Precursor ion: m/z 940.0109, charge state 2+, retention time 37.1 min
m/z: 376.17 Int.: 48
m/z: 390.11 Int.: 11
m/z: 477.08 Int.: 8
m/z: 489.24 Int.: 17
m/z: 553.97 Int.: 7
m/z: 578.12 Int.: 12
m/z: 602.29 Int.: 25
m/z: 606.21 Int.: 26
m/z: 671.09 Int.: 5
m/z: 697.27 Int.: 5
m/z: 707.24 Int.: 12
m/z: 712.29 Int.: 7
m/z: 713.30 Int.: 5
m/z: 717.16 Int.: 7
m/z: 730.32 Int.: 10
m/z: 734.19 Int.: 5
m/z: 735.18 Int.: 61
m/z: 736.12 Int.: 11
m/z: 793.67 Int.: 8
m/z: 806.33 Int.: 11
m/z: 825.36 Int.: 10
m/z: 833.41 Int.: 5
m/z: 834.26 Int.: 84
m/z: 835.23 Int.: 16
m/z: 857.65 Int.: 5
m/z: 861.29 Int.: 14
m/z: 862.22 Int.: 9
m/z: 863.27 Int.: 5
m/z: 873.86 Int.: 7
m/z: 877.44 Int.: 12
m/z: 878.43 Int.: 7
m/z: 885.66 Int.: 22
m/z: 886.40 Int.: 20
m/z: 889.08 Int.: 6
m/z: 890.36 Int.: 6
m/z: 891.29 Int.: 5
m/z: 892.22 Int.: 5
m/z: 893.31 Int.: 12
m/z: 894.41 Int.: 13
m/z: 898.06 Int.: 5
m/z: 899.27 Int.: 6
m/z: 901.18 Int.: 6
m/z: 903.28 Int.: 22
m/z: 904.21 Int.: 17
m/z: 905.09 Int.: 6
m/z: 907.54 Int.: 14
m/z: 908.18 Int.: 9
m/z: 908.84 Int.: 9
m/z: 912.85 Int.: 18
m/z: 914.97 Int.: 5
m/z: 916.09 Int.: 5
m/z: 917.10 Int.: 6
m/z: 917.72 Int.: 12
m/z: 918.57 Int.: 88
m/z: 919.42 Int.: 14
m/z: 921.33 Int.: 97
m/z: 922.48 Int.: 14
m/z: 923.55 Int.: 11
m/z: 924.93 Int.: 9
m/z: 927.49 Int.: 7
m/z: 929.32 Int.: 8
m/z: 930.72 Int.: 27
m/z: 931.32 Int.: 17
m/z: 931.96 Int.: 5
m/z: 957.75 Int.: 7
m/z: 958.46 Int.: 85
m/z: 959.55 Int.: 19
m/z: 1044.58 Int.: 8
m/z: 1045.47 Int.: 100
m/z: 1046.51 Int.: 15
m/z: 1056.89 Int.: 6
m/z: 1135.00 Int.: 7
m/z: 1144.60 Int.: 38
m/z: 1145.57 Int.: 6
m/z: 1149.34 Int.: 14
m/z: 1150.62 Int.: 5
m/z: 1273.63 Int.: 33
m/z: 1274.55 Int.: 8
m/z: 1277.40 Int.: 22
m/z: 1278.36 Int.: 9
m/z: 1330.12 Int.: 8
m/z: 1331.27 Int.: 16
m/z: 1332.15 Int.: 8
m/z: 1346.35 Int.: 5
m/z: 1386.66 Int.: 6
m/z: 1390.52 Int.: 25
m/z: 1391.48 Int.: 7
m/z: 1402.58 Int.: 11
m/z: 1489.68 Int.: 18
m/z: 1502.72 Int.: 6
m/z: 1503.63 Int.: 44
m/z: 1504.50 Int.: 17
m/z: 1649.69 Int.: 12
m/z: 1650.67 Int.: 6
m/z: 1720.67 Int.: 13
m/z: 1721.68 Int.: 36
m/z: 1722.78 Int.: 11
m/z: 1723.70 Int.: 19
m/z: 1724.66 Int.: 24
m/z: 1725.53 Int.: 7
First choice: [+229.1629]-C[+57.0215]SEEVSPMQLIK[+229.1629] [0.99]
Precursor error: +4.0 ppm | Intensity explained: 61% | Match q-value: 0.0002 | Protein match: E3 ubiquitin-protein ligase RNF213 (RNF213, Q63HN8)
Fragment ions:
  376.17 y1
  390.11 b1
  477.08 b2
  489.24 y2
  578.12 a3
  602.29 y3
  606.21 b3
  707.24 a4
  712.29 y4-H2O
  717.16 b4-H2O
  730.32 y4
  735.18 b4
  736.12 b4 iso1
  806.33 a5
  834.26 b5
  835.23 b5 iso1
  861.29 y5
  862.22 y5 iso1
  893.31 a6
  903.28 b6-H2O
  921.33 b6
  922.48 b6 iso1
  930.72 p-H2O^2
  958.46 y6
  959.55 y6 iso1
  1045.47 y7
  1046.51 y7 iso1
  1144.60 y8
  1145.57 y8 iso1
  1149.34 b8
  1273.63 y9
  1274.55 y9 iso1
  1277.40 b9
  1278.36 b9 iso1
  1390.52 b10
  1391.48 b10 iso1
  1402.58 y10
  1489.68 y11
  1503.63 b11
  1504.50 b11 iso1

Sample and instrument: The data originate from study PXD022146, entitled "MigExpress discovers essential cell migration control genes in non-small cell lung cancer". Organism of origin: Homo sapiens. Conditions of this sample: material: cultured cells (cell lysate); medium: RPMI with 10% FBS. The sample was digested using trypsin. Data were collected with CID fragmentation on Orbitrap Fusion Lumos. Low-resolution MS/MS; allow 0.5 m/z on fragment masses.